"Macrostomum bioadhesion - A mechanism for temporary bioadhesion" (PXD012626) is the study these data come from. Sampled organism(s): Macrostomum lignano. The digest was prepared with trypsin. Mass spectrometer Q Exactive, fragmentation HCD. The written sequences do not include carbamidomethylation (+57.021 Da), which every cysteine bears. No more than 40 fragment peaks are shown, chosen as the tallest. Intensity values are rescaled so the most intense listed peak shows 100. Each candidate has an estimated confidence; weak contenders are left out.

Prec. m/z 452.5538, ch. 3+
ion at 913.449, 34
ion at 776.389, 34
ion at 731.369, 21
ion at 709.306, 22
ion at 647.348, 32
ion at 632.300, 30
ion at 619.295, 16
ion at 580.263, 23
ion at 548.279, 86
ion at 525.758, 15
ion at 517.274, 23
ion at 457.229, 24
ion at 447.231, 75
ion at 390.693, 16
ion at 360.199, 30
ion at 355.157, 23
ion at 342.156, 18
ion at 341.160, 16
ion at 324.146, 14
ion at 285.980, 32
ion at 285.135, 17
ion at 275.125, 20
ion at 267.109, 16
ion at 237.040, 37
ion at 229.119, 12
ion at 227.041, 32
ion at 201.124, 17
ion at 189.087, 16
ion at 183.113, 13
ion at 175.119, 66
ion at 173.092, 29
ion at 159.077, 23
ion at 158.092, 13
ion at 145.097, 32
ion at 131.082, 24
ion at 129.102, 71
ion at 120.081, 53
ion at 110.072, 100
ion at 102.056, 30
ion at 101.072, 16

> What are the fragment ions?
y1 175.119
y3 360.199
y4 447.231
y5 548.279
y6 647.348
y7 776.389
y8 913.449
y8²⁺ 457.229
y9²⁺ 525.758
b2 159.077
b5 580.263
b6 709.306
b6²⁺ 355.157
y1-NH3 158.092
y11-NH3²⁺ 619.295
a2 131.082
internal VT-H2O 183.113
internal TS 189.087
internal VT 201.124
internal EV 229.119
internal HE 267.109
internal HH 275.125
internal FH 285.135
internal GFH 342.156
immonium Q 101.072
immonium E 102.056
immonium H 110.072
immonium F 120.081

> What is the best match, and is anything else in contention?
* TGFHHEVTSGQR | 99%

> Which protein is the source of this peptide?
RRM domain-containing protein (BOX15_Mlig021199g1, A0A267FLS7), residues 275 to 286; it is shared, with other genes numbering 2.

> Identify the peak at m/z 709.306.
The ion at m/z 709.306 is b6, corresponding to the first 6 residues (TGFHHE), charge 1+.

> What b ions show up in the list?
b2, b5 and b6.

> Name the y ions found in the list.
y1, y3, y4, y5, y6, y7, y8 and y9.